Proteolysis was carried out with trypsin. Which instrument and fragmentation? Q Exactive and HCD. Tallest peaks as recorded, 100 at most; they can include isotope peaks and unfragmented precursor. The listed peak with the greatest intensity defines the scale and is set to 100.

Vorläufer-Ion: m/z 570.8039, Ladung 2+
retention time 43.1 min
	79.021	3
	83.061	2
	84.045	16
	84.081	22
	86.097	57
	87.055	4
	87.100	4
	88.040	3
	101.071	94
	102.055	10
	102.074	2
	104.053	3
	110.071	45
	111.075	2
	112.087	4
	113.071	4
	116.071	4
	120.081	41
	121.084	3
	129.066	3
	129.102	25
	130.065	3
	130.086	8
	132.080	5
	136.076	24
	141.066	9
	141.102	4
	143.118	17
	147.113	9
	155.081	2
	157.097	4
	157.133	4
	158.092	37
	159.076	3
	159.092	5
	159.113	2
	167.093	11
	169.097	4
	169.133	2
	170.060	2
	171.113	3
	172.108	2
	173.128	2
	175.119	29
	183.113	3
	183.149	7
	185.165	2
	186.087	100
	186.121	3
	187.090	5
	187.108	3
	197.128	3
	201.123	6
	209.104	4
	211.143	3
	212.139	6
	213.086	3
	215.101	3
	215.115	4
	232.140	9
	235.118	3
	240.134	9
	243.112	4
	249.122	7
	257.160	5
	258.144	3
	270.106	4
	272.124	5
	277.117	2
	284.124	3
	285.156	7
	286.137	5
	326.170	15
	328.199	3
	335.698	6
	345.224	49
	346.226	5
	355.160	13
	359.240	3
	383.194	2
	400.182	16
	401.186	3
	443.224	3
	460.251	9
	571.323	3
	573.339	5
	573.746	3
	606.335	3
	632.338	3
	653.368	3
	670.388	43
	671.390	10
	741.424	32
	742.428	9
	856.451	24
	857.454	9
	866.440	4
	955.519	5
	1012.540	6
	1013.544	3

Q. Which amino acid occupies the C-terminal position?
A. Arginine [R].

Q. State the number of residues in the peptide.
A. It contains 11 residues.

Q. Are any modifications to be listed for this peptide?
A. Yes, it carries carbamidomethylation on the N-terminus.

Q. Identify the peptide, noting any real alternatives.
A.
1. (+57.02)-AGVDAPIDIGR (confidence 85%)

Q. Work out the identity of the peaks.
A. 86.097 -> imm. L/I | 87.100 -> imm. L/I isotope | 88.040 -> imm. D | 101.071 -> a1 | 102.074 -> a1 isotope | 112.087 -> imm. R-NH3 | 129.066 -> b1 | 129.102 -> int(GV-CO) | 141.102 -> int(AP-CO) | 143.118 -> int(IG-CO) | 157.097 -> int(GV) | 158.092 -> a2 | 169.097 -> int(AP) | 171.113 -> int(IG) | 175.119 -> y1 | 183.149 -> int(PI-CO) | 186.087 -> b2 | 187.090 -> b2 isotope | 187.108 -> int(VD-CO) | 211.143 -> int(PI) | 215.101 -> int(VD) | 215.115 -> y2-NH3 | 232.140 -> y2 | 257.160 -> a3 | 272.124 -> int(GVD) | 284.124 -> int(DAP) | 285.156 -> b3 | 286.137 -> int(VDA) | 326.170 -> int(PID) | 328.199 -> y3-NH3 | 335.698 -> y6++ | 345.224 -> y3 | 346.226 -> y3 isotope | 383.194 -> int(VDAP) | 400.182 -> b4 | 401.186 -> b4 isotope | 443.224 -> y4-NH3 | 460.251 -> y4 | 573.339 -> y5 | 670.388 -> y6 | 671.390 -> y6 isotope | 741.424 -> y7 | 742.428 -> y7 isotope | 856.451 -> y8 | 857.454 -> y8 isotope | 955.519 -> y9 | 1012.540 -> y10 | 1013.544 -> y10 isotope

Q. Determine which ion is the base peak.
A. Peak at m/z 186.087, assigned b2: the first 2 residues (AG), charge 1+.